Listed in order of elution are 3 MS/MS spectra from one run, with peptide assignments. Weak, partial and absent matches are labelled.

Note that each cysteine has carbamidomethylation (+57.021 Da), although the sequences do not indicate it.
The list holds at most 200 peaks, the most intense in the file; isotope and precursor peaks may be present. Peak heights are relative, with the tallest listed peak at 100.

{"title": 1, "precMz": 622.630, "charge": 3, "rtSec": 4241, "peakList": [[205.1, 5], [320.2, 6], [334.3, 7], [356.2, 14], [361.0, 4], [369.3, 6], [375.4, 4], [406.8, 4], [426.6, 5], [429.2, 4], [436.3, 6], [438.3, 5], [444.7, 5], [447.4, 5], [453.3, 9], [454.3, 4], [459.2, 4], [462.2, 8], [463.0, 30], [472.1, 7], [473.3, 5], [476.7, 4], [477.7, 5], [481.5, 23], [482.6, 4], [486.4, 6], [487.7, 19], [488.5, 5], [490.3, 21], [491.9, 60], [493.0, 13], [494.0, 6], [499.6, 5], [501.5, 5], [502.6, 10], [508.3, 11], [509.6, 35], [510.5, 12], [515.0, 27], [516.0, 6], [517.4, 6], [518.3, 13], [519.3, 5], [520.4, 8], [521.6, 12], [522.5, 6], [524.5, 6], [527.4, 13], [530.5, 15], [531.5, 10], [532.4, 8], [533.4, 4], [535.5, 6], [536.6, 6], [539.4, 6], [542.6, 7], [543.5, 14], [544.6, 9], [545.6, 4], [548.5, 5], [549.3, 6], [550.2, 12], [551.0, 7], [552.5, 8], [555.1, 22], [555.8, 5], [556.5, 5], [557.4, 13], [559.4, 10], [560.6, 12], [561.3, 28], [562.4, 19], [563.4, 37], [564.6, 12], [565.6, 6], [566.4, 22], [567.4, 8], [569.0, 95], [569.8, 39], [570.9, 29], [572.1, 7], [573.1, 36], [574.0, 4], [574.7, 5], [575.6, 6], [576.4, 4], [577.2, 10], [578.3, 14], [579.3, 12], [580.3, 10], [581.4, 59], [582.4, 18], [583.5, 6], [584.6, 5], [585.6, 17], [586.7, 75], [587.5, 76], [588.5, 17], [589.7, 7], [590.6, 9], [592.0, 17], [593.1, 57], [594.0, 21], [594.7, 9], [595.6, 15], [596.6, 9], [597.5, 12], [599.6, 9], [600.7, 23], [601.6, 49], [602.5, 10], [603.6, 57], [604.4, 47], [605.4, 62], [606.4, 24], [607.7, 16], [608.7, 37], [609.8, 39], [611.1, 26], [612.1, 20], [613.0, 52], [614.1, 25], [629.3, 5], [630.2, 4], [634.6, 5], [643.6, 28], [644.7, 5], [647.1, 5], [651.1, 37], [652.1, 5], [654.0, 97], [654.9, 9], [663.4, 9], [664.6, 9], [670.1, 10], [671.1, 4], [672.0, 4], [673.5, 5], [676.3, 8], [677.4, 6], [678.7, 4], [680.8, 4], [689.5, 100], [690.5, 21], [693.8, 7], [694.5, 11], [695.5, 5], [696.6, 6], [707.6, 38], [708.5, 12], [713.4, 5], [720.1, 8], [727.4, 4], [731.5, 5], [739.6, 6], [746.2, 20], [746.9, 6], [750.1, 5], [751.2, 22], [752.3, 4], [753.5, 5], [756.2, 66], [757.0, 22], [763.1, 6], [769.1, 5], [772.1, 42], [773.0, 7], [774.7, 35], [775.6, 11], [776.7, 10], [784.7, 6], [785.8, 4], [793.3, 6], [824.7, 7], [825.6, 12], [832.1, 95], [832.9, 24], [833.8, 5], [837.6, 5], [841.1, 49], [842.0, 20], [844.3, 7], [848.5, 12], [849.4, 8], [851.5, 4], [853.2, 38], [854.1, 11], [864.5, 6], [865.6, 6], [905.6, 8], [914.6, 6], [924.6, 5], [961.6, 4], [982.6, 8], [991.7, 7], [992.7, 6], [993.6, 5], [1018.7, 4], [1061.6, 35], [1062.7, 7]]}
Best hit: GQP[Oxidation]GPP[Oxidation]GPQGPP[Oxidation]GIGYEGR
Assignment confidence: less likely
Assigned peaks: 581.4 y5+; 694.5 y6+; 751.2 y7+; 481.5 y9++; 509.6 y10++; 651.1 y13++; 707.6 y14++; 756.2 y15++; 841.1 y17++; 356.2 b4+; 566.4 b6+; 848.5 b9+; 586.7 b13++; 643.6 b14++; 453.3 b5+ or b10++; 567.4 b6+ M+1; 582.4 y5+ M+1; 695.5 y6+ M+1; 752.3 y7+ M+1; 849.4 b9+ M+1

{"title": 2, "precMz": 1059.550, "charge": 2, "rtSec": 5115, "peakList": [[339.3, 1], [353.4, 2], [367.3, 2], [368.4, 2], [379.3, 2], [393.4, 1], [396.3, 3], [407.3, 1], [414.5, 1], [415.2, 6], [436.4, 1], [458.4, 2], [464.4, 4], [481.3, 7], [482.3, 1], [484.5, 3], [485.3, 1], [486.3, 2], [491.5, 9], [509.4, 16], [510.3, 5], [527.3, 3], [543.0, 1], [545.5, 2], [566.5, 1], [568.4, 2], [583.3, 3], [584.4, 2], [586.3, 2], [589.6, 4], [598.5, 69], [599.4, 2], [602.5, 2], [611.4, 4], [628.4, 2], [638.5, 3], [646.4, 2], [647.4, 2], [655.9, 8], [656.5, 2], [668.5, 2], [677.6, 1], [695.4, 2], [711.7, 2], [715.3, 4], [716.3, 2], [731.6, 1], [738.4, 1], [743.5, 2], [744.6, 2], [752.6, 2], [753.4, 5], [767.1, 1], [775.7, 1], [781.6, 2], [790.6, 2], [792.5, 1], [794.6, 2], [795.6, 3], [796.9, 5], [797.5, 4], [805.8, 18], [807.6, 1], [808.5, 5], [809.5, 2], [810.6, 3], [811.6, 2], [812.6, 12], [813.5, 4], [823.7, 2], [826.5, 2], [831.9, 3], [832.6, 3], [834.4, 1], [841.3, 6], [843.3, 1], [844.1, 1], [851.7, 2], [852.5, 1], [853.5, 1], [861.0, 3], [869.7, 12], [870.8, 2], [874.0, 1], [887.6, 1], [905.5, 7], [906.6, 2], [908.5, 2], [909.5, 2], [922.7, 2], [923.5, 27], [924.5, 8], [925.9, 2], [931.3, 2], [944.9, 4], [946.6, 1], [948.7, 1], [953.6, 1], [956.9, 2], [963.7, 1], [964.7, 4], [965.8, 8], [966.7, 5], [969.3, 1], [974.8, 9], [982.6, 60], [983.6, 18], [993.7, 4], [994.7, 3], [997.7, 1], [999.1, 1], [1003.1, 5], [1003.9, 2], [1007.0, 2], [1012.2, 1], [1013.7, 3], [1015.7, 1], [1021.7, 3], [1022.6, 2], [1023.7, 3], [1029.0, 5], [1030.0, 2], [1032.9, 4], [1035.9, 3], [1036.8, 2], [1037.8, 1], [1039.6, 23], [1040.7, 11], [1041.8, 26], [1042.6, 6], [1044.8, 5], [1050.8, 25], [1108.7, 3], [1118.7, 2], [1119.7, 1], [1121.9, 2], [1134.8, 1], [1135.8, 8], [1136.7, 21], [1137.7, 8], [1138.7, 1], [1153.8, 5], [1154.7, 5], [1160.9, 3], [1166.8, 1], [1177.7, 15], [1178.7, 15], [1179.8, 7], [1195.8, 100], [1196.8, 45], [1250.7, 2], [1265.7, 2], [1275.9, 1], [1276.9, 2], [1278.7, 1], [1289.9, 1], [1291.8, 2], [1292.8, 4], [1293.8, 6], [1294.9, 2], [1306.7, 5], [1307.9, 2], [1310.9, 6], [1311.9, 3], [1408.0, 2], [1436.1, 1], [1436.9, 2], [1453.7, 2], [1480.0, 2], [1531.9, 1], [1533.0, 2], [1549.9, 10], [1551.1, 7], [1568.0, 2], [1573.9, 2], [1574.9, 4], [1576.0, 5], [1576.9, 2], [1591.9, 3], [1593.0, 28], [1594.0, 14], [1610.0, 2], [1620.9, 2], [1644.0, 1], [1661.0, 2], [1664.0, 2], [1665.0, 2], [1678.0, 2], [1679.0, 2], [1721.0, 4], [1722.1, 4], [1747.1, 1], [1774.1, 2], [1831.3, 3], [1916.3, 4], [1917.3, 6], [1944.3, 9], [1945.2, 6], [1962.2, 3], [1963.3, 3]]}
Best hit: LGPLGAP[Oxidation]GEDGRP[Oxidation]GPP[Oxidation]GSIGIR
Assignment confidence: more likely than not
Assigned peaks: 458.4 y4+; 812.6 y8+; 982.6 y10+; 1195.8 y12+; 598.5 y12++; 1310.9 y13+; 655.9 y13++; 1610.0 y16+; 805.8 y16++; 974.8 y20++; 1003.1 y21++; 509.4 b6+; 808.5 b9+; 923.5 b10+; 1136.7 b12+; 1306.7 b14+; 1573.9 b17+; 1944.3 b21+; 794.6 y8-H2O+; 795.6 y8-NH3+; 964.7 y10-H2O+; 1177.7 y12-H2O+; 1178.7 y12-NH3+; 1292.8 y13-H2O+; 1293.8 y13-NH3+; 1591.9 y16-H2O+; 1664.0 y17-NH3+; 491.5 b6-H2O+; 790.6 b9-H2O+; 905.5 b10-H2O+; 1118.7 b12-H2O+; 1108.7 a12+; 869.7 y9+ or y18++; 1050.8 prec-H2O++; 510.3 b6+ M+1; 809.5 b9+ M+1; 813.5 y8+ M+1; 906.6 b10-H2O+ M+1; 924.5 b10+ M+1; 983.6 y10+ M+1; 1137.7 b12+ M+1; 1179.8 y12-NH3+ M+1; 1196.8 y12+ M+1; 1294.9 y13-NH3+ M+1; 1307.9 b14+ M+1; 1311.9 y13+ M+1; 1665.0 y17-NH3+ M+1; 1945.2 b21+ M+1

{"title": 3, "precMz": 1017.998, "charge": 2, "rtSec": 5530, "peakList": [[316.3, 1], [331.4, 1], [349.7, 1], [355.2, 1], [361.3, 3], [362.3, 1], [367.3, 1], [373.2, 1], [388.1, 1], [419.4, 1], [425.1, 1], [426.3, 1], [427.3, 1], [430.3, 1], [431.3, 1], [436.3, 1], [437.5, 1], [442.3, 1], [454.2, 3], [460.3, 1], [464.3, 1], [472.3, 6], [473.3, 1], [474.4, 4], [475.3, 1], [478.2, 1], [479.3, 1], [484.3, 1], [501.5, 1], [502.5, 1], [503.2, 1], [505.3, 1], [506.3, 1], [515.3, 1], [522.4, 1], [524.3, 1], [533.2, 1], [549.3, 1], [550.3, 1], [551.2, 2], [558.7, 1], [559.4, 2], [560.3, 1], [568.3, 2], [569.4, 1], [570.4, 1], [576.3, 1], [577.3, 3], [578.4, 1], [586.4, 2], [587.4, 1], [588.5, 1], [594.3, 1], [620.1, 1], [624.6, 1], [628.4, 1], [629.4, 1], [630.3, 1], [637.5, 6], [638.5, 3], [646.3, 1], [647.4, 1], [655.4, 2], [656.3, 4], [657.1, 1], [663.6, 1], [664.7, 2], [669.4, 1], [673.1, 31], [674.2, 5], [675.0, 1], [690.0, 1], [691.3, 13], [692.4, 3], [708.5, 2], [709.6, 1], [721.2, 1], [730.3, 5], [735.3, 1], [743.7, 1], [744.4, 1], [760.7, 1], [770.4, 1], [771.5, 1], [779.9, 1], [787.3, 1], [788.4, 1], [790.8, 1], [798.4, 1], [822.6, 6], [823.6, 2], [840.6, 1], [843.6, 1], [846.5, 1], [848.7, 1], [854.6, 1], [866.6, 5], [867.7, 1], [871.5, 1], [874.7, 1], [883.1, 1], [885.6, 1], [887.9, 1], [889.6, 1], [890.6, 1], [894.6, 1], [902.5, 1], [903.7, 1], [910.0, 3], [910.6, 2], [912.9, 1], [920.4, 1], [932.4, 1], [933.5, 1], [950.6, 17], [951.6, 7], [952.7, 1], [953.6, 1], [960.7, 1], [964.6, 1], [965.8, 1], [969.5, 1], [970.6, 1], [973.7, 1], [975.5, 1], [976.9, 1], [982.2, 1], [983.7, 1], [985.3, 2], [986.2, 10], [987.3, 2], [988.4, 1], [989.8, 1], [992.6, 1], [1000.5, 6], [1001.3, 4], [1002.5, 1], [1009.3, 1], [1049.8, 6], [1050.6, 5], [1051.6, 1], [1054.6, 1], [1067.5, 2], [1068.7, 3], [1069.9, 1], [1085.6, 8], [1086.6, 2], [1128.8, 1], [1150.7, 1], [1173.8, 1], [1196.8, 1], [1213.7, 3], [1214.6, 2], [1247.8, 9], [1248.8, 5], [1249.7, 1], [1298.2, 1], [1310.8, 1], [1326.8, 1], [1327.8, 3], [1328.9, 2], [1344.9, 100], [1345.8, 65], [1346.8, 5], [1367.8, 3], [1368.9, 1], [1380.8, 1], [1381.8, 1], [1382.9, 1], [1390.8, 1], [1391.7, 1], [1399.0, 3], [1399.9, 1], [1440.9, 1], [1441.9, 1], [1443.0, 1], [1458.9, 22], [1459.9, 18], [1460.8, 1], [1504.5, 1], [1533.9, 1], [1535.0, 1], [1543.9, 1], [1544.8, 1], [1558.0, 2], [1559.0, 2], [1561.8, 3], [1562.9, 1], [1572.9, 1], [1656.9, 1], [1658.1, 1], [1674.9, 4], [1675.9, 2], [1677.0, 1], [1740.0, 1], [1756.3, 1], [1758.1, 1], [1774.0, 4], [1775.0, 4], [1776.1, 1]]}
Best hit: unknown

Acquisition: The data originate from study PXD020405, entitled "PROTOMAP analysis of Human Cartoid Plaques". The sample material stems from Homo sapiens. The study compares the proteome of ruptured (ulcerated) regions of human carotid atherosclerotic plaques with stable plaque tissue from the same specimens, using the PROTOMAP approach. The sample: material: carotid atherosclerotic plaque tissue; clinical group: carotid atherosclerosis; method: SDS-PAGE in-gel tryptic digest, label-free LC-MS/MS; fraction: gel band 1. The digest was prepared with trypsin. Dissociation method: CID. Fragment m/z values are accurate only to about 0.5.